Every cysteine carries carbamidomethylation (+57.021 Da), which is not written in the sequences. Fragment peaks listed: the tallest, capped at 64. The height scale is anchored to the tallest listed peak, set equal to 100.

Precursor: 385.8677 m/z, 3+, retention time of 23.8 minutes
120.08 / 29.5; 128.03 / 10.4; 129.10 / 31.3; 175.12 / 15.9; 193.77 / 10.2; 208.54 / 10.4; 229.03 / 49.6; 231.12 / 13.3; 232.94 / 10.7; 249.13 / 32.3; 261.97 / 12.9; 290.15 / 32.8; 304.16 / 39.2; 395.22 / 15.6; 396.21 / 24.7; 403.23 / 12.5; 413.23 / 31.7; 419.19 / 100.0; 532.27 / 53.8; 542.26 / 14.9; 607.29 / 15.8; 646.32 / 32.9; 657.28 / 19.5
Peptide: KHFPNIDRE
Chance of being right: 0.99
Mods: none; Monoisotopic mass: 1154.5833 Da; Precursor mass error: -1.7 ppm; Source protein: Cytoplasmic dynein 1 heavy chain 1 (DYNC1H1, Q14204); Residues: 2856-2864; Species: Homo sapiens; Neutral mass: 1154.581 Da; Order taken from the database: K1-F3, R8-E9
Ion assignments: 120.08 (Imm-F), 249.13 (b2-NH3+), 304.16 (y2+), 395.22 (b3-H2O+), 396.21 (b3-NH3+), 413.23 (b3+), 419.19 (y3+), 532.27 (y4+), 607.29 (b5-NH3+), 646.32 (y5+)

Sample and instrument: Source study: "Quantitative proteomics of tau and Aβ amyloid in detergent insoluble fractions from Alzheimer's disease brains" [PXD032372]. The sample was prepared from Homo sapiens. The sample: material: frontal cortex; clinical group: Alzheimer's disease. The digest was prepared with Lys-N. Fragment spectra were generated by HCD and measured on Orbitrap Eclipse.